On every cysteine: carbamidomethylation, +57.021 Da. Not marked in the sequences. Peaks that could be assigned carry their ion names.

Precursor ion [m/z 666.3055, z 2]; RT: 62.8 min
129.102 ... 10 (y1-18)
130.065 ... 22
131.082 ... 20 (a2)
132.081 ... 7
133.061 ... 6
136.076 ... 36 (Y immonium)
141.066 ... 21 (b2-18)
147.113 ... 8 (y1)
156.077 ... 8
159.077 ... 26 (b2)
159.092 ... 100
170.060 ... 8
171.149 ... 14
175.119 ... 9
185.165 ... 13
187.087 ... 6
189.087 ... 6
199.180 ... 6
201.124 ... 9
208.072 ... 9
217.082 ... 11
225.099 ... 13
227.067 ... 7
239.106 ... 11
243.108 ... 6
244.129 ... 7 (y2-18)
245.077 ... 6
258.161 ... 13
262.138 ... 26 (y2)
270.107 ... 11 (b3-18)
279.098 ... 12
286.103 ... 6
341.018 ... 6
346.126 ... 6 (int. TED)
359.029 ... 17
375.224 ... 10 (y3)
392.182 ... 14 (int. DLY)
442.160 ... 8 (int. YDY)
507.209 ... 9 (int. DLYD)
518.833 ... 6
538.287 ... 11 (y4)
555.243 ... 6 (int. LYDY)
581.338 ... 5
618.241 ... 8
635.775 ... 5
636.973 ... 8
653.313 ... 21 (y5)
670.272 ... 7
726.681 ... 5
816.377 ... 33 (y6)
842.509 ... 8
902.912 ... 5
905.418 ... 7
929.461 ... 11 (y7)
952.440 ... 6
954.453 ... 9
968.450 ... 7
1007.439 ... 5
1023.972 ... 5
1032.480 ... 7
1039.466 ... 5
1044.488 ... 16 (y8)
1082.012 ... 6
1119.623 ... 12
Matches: {"GTEDLYDYIDK": "confident, 99%"}
Elemental formula: C59H86N12O23
Theoretical neutral mass: 1330.5929 Da
Backbone bonds with an ion: 9 of 10
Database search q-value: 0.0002
Species: Homo sapiens
Observed mass: 1330.596 Da
Termini: one end was not made by the enzyme
Order not shown by the fragments: G1-T2

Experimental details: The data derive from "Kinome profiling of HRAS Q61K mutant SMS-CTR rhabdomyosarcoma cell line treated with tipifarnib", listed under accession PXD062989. Origin (species): Homo sapiens. Sample details: strain: SMS-CTR; material: rhabdomyosarcoma cell line; genotype: HRAS Q61K mutant; extract: multiplexed kinase inhibitor bead enrichment. The proteins had been digested by trypsin. The mass spectrometer used was Q Exactive HF, with HCD as the fragmentation method.